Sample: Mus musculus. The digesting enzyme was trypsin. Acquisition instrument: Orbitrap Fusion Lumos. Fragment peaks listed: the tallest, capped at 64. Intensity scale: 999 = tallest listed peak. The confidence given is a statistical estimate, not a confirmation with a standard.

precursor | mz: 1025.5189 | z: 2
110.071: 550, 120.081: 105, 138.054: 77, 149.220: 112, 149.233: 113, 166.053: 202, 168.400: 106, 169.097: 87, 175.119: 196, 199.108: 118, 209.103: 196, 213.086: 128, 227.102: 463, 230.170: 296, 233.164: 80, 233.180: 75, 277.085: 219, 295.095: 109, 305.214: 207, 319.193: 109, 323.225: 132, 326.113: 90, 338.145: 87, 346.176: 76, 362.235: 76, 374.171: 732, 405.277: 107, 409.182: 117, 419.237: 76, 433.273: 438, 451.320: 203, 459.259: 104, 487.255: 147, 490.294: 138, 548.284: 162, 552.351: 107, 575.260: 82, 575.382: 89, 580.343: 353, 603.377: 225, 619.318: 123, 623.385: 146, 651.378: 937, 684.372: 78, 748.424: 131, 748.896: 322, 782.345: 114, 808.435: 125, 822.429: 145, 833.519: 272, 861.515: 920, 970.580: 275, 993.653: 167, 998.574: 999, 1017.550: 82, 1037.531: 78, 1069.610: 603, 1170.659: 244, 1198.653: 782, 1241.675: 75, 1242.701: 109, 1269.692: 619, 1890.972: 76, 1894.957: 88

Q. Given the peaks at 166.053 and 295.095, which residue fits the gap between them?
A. Peak-to-peak difference 129.042; matches glutamate (E), residue mass 129.043.

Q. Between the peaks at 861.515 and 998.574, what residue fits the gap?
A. Gap of 137.059 observed, consistent with residue mass 137.059 for histidine (H).

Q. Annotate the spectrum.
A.
mz,ion
110.071,imm(H)
120.081,imm(F)
166.053,y1
169.097,int(AP)
199.108,int(PE-28)
209.103,int(HA)
227.102,int(PE)
277.085,y2-18
295.095,y2
305.214,intact tag
338.145,int(HAE)
374.171,int(PEF)
405.277,a1
409.182,int(HAEA)
419.237,int(APIH)
433.273,b1
487.255,int(PEFI)
548.284,int(PIHAE)
552.351,a2
580.343,b2
619.318,int(PIHAEA)
623.385,a3
651.378,b3
748.424,b4
833.519,a5
861.515,b5
970.580,a6
998.574,b6
1069.610,b7
1170.659,a8
1198.653,b8
1269.692,b9

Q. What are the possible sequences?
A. [TMTpro]-QFAPIHAEAPEFIEM[Oxidation] (prob. 99%)